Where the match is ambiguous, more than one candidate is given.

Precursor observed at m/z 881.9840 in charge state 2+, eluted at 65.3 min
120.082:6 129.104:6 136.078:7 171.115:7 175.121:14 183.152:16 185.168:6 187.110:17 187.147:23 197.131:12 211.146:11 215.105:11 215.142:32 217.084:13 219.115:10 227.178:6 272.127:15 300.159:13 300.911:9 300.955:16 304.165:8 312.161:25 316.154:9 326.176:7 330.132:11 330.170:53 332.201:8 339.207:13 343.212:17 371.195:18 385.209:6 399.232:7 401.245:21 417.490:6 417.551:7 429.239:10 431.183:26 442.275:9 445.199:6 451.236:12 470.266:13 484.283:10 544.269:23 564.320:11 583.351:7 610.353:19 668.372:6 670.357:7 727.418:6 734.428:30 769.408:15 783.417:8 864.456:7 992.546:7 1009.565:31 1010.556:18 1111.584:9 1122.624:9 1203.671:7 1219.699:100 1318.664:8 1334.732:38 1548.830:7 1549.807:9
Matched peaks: Imm-F 120.08, internal GL 171.12, y1 175.12, internal PI-CO 183.15, internal DV-CO 187.11, a2 187.15, b2-H2O 197.13, internal PI 211.15, internal DV 215.11, b2 215.14, internal TD 217.08, internal LL 227.18, y2 304.17, b3-H2O 312.16, internal TDV 316.15, internal DPI 326.18, internal DVD 330.13, b3 330.17, internal PIQ 339.21, a4 401.25, b4 429.24, internal TDVD 431.18, y3 451.24, b5 544.27, y4 564.32, y10²⁺ 610.35, y6 734.43, b8-H2O 864.46, y8 1009.57, y10 1219.70, y11 1334.73, y13 1548.83
Call: ITDVDPIQFGLLFER (very high)
Modified residues: none
Theoretical neutral mass: 1761.9301 Da
Explained intensity: 67%
Bond coverage: 10 of 14
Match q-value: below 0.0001
Observed mass: 1761.953 Da
Order not shown by the fragments: I1-T2, P6-I7, Q8-F9, G10-L11

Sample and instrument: Peptides were produced with trypsin as the protease. The instrument was Q Exactive HF-X, and the fragmentation method was HCD.